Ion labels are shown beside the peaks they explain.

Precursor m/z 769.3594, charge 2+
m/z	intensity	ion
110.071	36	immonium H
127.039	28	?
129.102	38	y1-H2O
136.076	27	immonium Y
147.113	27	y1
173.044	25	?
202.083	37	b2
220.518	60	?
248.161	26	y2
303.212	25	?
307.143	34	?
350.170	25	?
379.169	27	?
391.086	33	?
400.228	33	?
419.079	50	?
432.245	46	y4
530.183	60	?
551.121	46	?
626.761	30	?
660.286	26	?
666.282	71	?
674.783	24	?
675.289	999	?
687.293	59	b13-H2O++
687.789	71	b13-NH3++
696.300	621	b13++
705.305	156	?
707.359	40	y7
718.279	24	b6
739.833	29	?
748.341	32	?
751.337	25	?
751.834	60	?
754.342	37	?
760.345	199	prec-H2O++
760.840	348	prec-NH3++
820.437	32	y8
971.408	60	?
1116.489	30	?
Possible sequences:
1. SNTYDHLTSSPSTK - 0.90
Mods: none
Molecular formula: C64H100N18O26
Calculated mass: 1536.7056 Da
Intensity explained: 45%
Backbone bonds with an ion: 6 of 13
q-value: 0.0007
From protein: Uncharacterized protein (PF3D7_0704300, A0A143ZVW7)
Observed mass: 1536.704 Da
Order not shown by the fragments: S1-N2, T3-H6, T8-S10, P11-S12

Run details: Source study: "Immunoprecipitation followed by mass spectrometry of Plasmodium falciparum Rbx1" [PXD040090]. This one is from Plasmodium falciparum 3D7. Conditions of this sample: treatment: Myc-Trap immunoprecipitation; extract: anti-Myc immunoprecipitate eluate. Enzyme used for proteolysis: trypsin. The instrument in this experiment was Q Exactive HF; ions were fragmented by HCD.